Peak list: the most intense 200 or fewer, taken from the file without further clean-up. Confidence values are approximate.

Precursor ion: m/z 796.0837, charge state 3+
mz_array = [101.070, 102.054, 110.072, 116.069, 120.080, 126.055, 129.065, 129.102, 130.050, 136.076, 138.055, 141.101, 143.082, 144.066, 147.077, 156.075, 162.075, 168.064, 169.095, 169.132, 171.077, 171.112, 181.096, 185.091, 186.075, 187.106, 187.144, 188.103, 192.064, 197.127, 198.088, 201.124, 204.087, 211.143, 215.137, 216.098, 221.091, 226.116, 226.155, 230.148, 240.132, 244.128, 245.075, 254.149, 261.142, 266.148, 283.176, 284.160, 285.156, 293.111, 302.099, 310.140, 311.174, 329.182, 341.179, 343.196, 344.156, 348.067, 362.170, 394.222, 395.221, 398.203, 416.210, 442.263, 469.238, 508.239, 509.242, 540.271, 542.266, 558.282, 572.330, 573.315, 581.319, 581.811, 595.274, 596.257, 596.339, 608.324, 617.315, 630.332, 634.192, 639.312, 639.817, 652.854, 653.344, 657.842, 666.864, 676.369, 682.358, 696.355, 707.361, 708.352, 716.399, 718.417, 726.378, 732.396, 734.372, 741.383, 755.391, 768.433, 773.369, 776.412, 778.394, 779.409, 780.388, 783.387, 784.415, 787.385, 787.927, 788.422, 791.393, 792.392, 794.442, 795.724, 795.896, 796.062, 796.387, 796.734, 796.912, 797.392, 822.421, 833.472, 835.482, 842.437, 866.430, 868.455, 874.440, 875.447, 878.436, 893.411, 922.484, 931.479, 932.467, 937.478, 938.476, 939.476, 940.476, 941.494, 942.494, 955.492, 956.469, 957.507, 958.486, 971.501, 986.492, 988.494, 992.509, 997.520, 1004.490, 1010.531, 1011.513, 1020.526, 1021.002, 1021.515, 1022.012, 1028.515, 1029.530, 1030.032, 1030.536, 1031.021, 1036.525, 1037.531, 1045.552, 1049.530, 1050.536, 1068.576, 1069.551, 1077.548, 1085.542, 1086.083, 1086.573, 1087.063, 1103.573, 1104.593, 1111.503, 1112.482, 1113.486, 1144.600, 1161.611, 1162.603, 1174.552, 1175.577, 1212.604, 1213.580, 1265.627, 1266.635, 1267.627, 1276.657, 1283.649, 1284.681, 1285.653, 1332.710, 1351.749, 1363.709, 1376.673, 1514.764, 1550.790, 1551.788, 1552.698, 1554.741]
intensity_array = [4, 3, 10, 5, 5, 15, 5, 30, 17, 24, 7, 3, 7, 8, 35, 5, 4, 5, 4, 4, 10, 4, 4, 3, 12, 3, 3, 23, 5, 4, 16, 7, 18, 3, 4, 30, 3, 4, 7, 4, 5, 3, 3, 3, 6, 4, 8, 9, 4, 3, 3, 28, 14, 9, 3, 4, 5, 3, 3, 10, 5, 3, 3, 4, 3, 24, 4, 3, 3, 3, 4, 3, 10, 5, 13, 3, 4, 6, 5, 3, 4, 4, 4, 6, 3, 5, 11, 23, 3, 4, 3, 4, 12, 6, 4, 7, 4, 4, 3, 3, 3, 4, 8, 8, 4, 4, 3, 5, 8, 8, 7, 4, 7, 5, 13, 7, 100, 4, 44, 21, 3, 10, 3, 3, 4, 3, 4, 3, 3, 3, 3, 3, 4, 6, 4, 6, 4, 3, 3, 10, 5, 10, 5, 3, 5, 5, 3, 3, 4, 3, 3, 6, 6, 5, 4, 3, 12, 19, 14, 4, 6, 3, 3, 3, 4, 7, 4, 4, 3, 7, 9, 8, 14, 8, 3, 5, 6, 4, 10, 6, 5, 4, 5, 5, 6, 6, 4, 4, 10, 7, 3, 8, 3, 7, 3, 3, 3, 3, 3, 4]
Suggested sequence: NTISAALTTHTTAPKSPVSPTYQ - high
Modifications: none
Elemental formula: C104H168N28O36
Calculated mass: 2385.2176 Da
Share of listed intensity explained: 28%
Backbone bonds with an ion: 10 of 22
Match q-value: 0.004
Protein match: PDZ and LIM domain protein Zasp-like isoform X1 (LOC103515160, A0A3Q0J5P4)
Residues: 100-122
Organism: Diaphorina citri
Measured neutral mass: 2385.229 Da
Order not shown by the fragments: N1-T2, A5-H10, T11-A13, P14-S16, P17-V18, P20-T21
Annotated peaks: [(147.077, "y1"), (216.098, "b2"), (310.140, "y2"), (136.076, "imm. Y"), (508.239, "y4"), (188.103, "a2"), (1030.032, "y20++ isotope"), (130.050, "y1-NH3"), (198.088, "b2-H2O"), (311.174, "b3-H2O"), (1103.573, "y10"), (1030.536, "y20++ 2nd isotope"), (595.274, "y5"), (1029.530, "y20++"), (110.072, "imm. H"), (1283.649, "b13"), (329.182, "b3"), (284.160, "int(SPV)"), (791.393, "y7"), (1020.526, "y20-H2O++"), (129.065, "y1-H2O"), (596.339, "int(PKSPVS)"), (509.242, "y4 isotope"), (792.392, "y7 isotope"), (266.148, "int(SPV-H2O)"), (101.070, "imm. Q"), (343.196, "int(ISAA)"), (1077.548, "y21-NH3++"), (755.391, "b8-NH3"), (941.494, "y18-H2O++"), (469.238, "b5-H2O"), (362.170, "int(PTY)"), (992.509, "b10-H2O"), (398.203, "b4-H2O"), (416.210, "b4"), (1010.531, "b10"), (293.111, "y2-NH3"), (931.479, "b19-NH3++")]

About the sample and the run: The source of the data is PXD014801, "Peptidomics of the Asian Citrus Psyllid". The biological source of the sample is Diaphorina citri. The samples were not digested with a protease. Instrument | Orbitrap Fusion Lumos.